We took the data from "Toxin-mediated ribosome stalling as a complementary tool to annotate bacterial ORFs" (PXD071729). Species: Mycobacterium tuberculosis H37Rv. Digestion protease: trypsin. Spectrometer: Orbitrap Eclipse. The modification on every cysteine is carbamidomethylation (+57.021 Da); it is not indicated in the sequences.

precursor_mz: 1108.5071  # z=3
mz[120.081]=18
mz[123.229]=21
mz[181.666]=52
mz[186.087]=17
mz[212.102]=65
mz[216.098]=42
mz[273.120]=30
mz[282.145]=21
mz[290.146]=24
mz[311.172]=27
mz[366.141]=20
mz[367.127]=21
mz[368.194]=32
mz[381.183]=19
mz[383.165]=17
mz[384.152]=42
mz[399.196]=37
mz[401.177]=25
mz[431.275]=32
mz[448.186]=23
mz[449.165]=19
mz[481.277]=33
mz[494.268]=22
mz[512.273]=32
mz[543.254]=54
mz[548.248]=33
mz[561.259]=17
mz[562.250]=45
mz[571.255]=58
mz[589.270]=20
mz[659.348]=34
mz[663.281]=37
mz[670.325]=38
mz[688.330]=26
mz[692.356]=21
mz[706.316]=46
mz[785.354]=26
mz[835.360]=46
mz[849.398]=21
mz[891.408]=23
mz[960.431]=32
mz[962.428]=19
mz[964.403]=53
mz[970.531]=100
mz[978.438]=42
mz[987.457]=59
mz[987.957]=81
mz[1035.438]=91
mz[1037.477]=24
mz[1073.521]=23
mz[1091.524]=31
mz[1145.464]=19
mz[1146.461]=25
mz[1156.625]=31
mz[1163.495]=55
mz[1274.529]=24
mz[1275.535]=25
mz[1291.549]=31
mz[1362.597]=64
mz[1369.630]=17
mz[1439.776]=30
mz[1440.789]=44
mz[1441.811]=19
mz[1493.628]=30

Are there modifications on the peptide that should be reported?
No, none.

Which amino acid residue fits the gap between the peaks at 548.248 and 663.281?
The separation is 115.033, consistent with aspartate (D) at residue mass 115.027.

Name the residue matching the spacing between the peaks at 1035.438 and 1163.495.
The interval measures 128.057 and matches glutamine (Q), residue mass 128.059.

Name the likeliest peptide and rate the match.
1) TNGQFDPTTMGTVPNVGLMAQQAEEYGSHDK - confident

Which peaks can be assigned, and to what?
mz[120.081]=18 Imm-F
mz[123.229]=21 ?
mz[181.666]=52 ?
mz[186.087]=17 int GQ
mz[212.102]=65 int PN
mz[216.098]=42 b2
mz[273.120]=30 b3
mz[282.145]=21 ?
mz[290.146]=24 ?
mz[311.172]=27 int VPN
mz[366.141]=20 ?
mz[367.127]=21 ?
mz[368.194]=32 int PNVG
mz[381.183]=19 y3-H2O
mz[383.165]=17 b4-H2O
mz[384.152]=42 b4-NH3
mz[399.196]=37 y3
mz[401.177]=25 b4
mz[431.275]=32 ?
mz[448.186]=23 int GQFD
mz[449.165]=19 ?
mz[481.277]=33 int PNVGL
mz[494.268]=22 ?
mz[512.273]=32 ?
mz[543.254]=54 y5
mz[548.248]=33 b5
mz[561.259]=17 ?
mz[562.250]=45 ?
mz[571.255]=58 ?
mz[589.270]=20 ?
mz[659.348]=34 ?
mz[663.281]=37 b6
mz[670.325]=38 ?
mz[688.330]=26 ?
mz[692.356]=21 ?
mz[706.316]=46 y6
mz[785.354]=26 ?
mz[835.360]=46 y7
mz[849.398]=21 ?
mz[891.408]=23 ?
mz[960.431]=32 ?
mz[962.428]=19 b9
mz[964.403]=53 y8
mz[970.531]=100 ?
mz[978.438]=42 y18-H2O++
mz[987.457]=59 y18++
mz[987.957]=81 y18++ isotope
mz[1035.438]=91 y9
mz[1037.477]=24 ?
mz[1073.521]=23 ?
mz[1091.524]=31 ?
mz[1145.464]=19 ?
mz[1146.461]=25 y10-NH3
mz[1156.625]=31 ?
mz[1163.495]=55 y10
mz[1274.529]=24 y11-NH3
mz[1275.535]=25 y11-NH3 isotope
mz[1291.549]=31 y11
mz[1362.597]=64 y12
mz[1369.630]=17 ?
mz[1439.776]=30 ?
mz[1440.789]=44 ?
mz[1441.811]=19 ?
mz[1493.628]=30 y13

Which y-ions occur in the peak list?
y3, y5, y6, y7, y8, y9, y10, y11, y12, y13 and y18.

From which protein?
Isocitrate dehydrogenase [NADP] 2 (icd-2, O53611), residues 397 to 427.